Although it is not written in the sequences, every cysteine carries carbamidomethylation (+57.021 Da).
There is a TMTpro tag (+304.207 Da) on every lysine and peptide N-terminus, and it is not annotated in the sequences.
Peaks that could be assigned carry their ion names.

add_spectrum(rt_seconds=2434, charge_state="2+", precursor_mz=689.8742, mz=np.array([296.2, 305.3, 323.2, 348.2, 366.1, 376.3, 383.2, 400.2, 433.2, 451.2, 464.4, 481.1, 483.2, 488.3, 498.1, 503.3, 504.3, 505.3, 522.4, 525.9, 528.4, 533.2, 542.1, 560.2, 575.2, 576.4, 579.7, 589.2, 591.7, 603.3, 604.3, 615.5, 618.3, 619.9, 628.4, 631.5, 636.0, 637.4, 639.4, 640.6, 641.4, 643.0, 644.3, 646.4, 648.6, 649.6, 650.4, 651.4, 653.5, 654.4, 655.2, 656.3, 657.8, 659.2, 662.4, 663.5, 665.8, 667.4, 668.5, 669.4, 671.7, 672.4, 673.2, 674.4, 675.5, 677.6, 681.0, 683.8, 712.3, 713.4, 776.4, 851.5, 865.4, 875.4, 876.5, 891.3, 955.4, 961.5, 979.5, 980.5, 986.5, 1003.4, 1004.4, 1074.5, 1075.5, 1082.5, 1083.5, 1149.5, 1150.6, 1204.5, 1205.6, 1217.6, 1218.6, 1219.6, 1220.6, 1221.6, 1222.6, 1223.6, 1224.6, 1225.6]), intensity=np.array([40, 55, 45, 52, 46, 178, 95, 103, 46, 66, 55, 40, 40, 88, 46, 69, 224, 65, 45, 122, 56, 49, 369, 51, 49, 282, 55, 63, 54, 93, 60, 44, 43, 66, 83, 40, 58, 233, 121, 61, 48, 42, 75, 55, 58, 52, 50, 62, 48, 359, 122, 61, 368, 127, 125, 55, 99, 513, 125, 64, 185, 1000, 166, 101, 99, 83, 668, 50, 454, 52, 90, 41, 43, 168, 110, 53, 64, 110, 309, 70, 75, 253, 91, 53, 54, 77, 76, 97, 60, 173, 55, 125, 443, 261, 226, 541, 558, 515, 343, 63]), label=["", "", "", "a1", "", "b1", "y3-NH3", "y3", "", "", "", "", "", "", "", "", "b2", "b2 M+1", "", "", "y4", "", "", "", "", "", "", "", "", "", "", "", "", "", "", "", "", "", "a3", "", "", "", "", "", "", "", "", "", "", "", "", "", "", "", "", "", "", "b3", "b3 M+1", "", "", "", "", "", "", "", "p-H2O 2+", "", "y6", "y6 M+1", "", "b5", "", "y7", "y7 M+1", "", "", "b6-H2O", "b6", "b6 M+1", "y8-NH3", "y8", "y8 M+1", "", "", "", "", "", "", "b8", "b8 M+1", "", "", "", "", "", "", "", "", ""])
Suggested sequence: AQYPSQPQR (secure, 99%)
Modified residues: only the fixed ones
Theoretical neutral mass: 1377.7326 Da
Mass error: +0.9 ppm
Intensity explained: 30%
Bonds covered: 6 of 8
Protein's organism: Homo sapiens
Measured neutral mass: 1377.734 Da
Residues whose order the peaks leave open: P4-S5, P7-Q8

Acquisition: Derived from Homo sapiens. Proteins were digested with trypsin. Run on Q Exactive HF, fragmented with CID. Fragment m/z values are accurate only to about 0.5.